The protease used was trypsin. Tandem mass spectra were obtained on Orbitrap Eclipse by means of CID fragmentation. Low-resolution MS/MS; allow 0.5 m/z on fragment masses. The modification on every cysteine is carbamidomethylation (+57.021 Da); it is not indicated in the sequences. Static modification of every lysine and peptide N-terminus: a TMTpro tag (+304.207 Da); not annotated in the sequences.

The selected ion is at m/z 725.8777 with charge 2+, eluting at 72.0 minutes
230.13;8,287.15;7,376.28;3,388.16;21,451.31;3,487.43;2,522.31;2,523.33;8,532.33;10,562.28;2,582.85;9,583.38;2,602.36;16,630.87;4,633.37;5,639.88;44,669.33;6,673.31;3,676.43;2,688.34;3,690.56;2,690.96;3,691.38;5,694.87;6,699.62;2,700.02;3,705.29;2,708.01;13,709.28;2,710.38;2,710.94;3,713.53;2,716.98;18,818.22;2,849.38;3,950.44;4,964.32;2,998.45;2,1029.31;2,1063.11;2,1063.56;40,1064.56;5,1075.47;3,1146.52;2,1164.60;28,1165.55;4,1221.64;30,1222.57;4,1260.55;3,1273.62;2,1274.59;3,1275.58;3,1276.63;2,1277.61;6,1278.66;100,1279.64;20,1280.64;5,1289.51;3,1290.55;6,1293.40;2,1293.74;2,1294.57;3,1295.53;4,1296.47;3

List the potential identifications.
AWATDTITGGPG, confident

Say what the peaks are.
m/z 230.13: y3
m/z 287.15: y4
m/z 376.28: b1
m/z 388.16: y5
m/z 562.28: b2
m/z 602.36: y7
m/z 633.37: b3
m/z 716.98: precursor-18^2
m/z 849.38: b5
m/z 950.44: b6
m/z 1063.56: b7
m/z 1064.56: b7+i
m/z 1075.47: y11
m/z 1146.52: b8-18
m/z 1164.60: b8
m/z 1165.55: b8+i
m/z 1221.64: b9
m/z 1222.57: b9+i
m/z 1278.66: b10
m/z 1279.64: b10+i

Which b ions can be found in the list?
b1, b2, b3, b5, b6, b7, b8, b9 and b10.

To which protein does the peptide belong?
Oligopeptide ABC transporter, periplasmic oligopeptide-binding protein OppA (KY5_5630, A0A291QGG7), residues 152 to 163.